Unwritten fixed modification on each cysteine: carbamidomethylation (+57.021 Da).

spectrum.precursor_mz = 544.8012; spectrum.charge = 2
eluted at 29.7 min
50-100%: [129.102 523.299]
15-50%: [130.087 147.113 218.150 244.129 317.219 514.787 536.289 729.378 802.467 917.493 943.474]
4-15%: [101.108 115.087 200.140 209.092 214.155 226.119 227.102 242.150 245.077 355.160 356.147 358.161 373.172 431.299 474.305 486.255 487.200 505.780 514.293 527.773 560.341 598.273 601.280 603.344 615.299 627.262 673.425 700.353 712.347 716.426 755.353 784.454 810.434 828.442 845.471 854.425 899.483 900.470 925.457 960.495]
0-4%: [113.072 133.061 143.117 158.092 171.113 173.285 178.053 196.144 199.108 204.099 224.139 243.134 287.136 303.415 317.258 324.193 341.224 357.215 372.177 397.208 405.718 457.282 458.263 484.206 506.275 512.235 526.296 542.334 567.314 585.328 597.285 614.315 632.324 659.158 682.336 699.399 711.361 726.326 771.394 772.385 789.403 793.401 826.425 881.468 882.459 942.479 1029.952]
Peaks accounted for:
147.113  y1 +K
218.150  y2 +A
317.219  y3 +V
474.305  y4 +R(+0.98)
603.344  y5 +E
716.426  y6 +L
845.471  y7 +E
960.495  y8 +D
244.129  b2 +KD
373.172  b3 +E
486.255  b4 +L
615.299  b5 +E
772.385  b6 +R(+0.98)
942.479  b8 +VA
129.102  y1-H2O
130.087  y1-NH3
200.140  y2-H2O
457.282  y4-NH3
585.328  y5-H2O
699.399  y6-NH3
828.442  y7-NH3
943.474  y8-NH3
226.119  b2-H2O
227.102  b2-NH3
355.160  b3-H2O
356.147  b3-NH3
597.285  b5-H2O
598.273  b5-NH3
755.353  b6-NH3
854.425  b7-NH3
925.457  b8-NH3
101.108  a1
458.263  a4
536.289  precursor-NH3^2
358.161  int. DEL
372.177  int. ELE
487.200  int. DELE
First choice: KDELER(+0.98)VAK, probability 90%
Elemental formula: C46H81N13O17; Precursor mass error: +0.5 ppm; Intensity explained: 53%; Bonds covered: 8 of 8; Source protein: Small ribosomal subunit protein uS7 (RPS5, P46782); Residues: 193-201; Organism: Homo sapiens; Order taken from the database: none

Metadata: Enzyme: trypsin. How were the spectra acquired? On Q Exactive, using HCD.